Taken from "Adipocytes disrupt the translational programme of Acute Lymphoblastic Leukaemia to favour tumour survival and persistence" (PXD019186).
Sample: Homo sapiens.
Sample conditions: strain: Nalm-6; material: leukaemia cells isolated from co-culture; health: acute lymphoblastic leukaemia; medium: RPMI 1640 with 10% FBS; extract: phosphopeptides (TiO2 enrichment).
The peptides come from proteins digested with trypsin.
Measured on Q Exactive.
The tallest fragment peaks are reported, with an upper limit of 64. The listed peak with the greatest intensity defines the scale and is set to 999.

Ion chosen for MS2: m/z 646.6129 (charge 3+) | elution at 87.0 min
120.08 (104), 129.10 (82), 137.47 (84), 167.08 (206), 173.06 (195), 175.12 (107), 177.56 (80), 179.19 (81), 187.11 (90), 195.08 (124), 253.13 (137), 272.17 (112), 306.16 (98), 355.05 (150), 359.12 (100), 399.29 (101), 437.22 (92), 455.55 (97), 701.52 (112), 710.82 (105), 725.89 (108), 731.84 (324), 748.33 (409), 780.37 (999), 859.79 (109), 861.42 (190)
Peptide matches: {"NS(+79.97)PPPYGFHLSPEEMR": "very likely"}
Modified residues: phosphorylation on S2
Precursor mass error: -0.5 ppm
Matched intensity: 51%
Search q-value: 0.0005
Protein: Rhomboid-related protein 4 (RHBDD1, Q8TEB9)
Residues: 290-305
Species: Homo sapiens
Neutral mass: 1936.817 Da
Order not fixed by the main ion series: N1-P3, P5-H9, S11-E14
What each peak is:
175.12	y1
306.16	y2
748.33	y6
861.42	y7
731.84	y12++
780.37	y13++
120.08	immonium F